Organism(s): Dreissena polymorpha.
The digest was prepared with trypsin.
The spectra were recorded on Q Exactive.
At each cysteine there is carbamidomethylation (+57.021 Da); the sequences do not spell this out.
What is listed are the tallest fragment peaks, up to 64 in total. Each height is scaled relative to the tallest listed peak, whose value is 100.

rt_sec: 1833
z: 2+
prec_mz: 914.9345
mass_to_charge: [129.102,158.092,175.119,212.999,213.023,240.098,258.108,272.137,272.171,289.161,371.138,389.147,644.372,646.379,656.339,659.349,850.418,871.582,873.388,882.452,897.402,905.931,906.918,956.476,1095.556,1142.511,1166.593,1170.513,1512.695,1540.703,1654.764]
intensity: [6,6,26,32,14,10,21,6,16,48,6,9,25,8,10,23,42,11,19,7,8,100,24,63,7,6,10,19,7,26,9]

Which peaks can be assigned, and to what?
{"905.93": "p-H2O(2+)", "956.48": "y9", "289.16": "y3", "850.42": "y15(2+)", "175.12": "y1", "1540.70": "b13", "659.35": "y6", "258.11": "b2", "873.39": "b7", "1170.51": "b10", "1166.59": "y11-NH3", "656.34": "y12(2+)", "240.10": "b2-H2O", "1654.76": "b15", "389.15": "b3", "1095.56": "y10-NH3", "371.14": "b3-H2O", "272.14": "y3-NH3", "158.09": "y1-NH3"}

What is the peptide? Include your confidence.
EQMEQARPAEQLEGGR, 0.99

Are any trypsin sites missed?
There are none.

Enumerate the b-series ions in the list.
b2, b3, b7, b10, b13 and b15.

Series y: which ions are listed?
y1, y3, y6, y9, y12 and y15.